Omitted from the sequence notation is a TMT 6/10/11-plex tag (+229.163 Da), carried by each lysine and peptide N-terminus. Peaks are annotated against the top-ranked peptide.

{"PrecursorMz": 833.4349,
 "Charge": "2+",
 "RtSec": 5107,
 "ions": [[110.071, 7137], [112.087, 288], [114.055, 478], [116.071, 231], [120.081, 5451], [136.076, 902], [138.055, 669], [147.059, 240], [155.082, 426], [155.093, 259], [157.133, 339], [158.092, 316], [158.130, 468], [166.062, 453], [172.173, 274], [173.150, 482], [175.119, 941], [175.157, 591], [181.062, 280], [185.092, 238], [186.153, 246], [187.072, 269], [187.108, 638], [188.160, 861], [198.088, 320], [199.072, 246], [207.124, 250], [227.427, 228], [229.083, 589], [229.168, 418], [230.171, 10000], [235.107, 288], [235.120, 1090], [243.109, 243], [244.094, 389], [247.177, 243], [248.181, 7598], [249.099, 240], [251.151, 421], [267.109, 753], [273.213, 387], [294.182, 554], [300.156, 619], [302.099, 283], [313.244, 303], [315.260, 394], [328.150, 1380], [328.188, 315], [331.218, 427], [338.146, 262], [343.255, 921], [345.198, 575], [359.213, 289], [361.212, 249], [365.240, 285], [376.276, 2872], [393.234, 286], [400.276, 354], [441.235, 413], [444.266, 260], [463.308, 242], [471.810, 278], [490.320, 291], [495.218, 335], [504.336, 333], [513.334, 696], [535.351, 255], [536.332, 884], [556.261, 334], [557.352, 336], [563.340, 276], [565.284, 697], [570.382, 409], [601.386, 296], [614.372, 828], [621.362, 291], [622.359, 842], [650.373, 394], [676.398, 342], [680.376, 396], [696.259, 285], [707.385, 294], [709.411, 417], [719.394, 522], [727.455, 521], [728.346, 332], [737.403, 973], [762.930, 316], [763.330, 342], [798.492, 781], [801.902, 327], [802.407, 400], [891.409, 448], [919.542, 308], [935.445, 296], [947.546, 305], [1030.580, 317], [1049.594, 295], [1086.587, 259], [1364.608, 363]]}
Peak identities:
376.276  y1 +K
490.320  y2 +N
676.398  y3 +W
393.234  b1 +Y
565.284  b3 +GD
728.346  b4 +Y
891.409  b5 +Y
365.240  a1
136.076  immonium Y
230.171  whole tag
Hits:
  YGDYYVWNK: probable, 90%
PTMs: only the fixed ones
Elemental formula: C75[13C]8H114N14[15N]2O20
Mass error: -3.1 ppm
Intensity explained: 22%
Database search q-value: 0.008
Protein match: Oxysterol-binding protein-related protein 6 (OSBPL6, Q9BZF3)
Position in protein: 720-728
Measured neutral mass: 1664.855 Da
Residues whose order the peaks leave open: G2-D3

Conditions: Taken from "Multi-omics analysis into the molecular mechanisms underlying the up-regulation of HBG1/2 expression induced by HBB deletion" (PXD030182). The sample comes from Homo sapiens. Sample conditions: strain: HUDEP2; material: cells; mixed conditions: wild type and HBB knockout. Protease: trypsin. The spectra come from LTQ Orbitrap, and fragmentation was by HCD.